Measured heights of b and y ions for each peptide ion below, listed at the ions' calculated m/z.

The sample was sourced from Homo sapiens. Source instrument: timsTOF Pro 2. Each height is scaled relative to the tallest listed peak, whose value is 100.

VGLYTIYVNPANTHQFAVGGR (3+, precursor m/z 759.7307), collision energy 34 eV
(270.181 50%) (b3)
(433.245 45%) (b4)
(459.267 50%) (y5)
(534.292 35%) (b5)
(543.776 100%) (y10 2+)
(606.336 22%) (y6)
(627.821 64%) (y12 2+)
(647.376 29%) (b6)
(684.842 83%) (y13 2+)
(734.376 41%) (y14 2+)
(734.394 9%) (y7)
(810.440 42%) (b7)
(815.908 50%) (y15 2+)
(871.453 60%) (y8)
(872.450 87%) (y16 2+)
(909.508 9%) (b8)
(922.974 81%) (y17 2+)
(972.501 47%) (y9)
(1004.505 26%) (y18 2+)
(1061.047 57%) (y19 2+)
(1086.544 21%) (y10)
(1089.558 12%) (y20 2+)
(1157.581 25%) (y11)
(1254.634 41%) (y12)
(1368.677 9%) (y13)
(1467.745 9%) (y14)
(1671.849 31%) (b15)

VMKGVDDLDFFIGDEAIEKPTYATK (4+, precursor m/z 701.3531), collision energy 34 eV
(319.198 15%) (y3)
(416.233 54%) (b4)
(469.253 51%) (y8 2+)
(482.261 19%) (y4)
(487.237 100%) (b9 2+)
(515.301 54%) (b5)
(525.795 46%) (y9 2+)
(560.771 60%) (b10 2+)
(561.314 41%) (y10 2+)
(583.309 20%) (y5)
(625.835 31%) (y11 2+)
(630.328 26%) (b6)
(680.361 67%) (y6)
(683.348 38%) (y12 2+)
(711.859 63%) (y13 2+)
(719.358 38%) (b13 2+)
(745.355 24%) (b7)
(768.401 29%) (y14 2+)
(808.456 42%) (y7)
(841.935 39%) (y15 2+)
(858.439 55%) (b8)
(915.470 7%) (y16 2+)
(937.499 35%) (y8)
(973.466 17%) (b9)
(1050.583 30%) (y9)
(1120.534 8%) (b10)
(1121.620 16%) (y10)
(1250.663 17%) (y11)
(1267.603 43%) (b11)
(1365.690 35%) (y12)
(1422.711 19%) (y13)

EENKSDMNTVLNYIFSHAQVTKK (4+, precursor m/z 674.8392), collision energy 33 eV
(373.135 38%) (b3)
(449.759 39%) (y8 2+)
(474.690 100%) (b8 2+)
(475.324 20%) (y4)
(523.293 48%) (y9 2+)
(525.214 31%) (b9 2+)
(579.835 56%) (y10 2+)
(588.262 50%) (b5)
(603.382 44%) (y5)
(631.290 10%) (b11 2+)
(661.367 25%) (y11 2+)
(674.420 38%) (y6)
(703.289 25%) (b6)
(718.388 32%) (y12 2+)
(774.930 48%) (y13 2+)
(811.478 33%) (y7)
(824.464 48%) (y14 2+)
(874.988 25%) (y15 2+)
(898.510 49%) (y8)
(1045.579 10%) (y9)
(1049.420 42%) (b9)
(1098.560 34%) (y19 2+)
(1148.489 11%) (b10)
(1158.663 70%) (y10)
(1435.769 10%) (y12)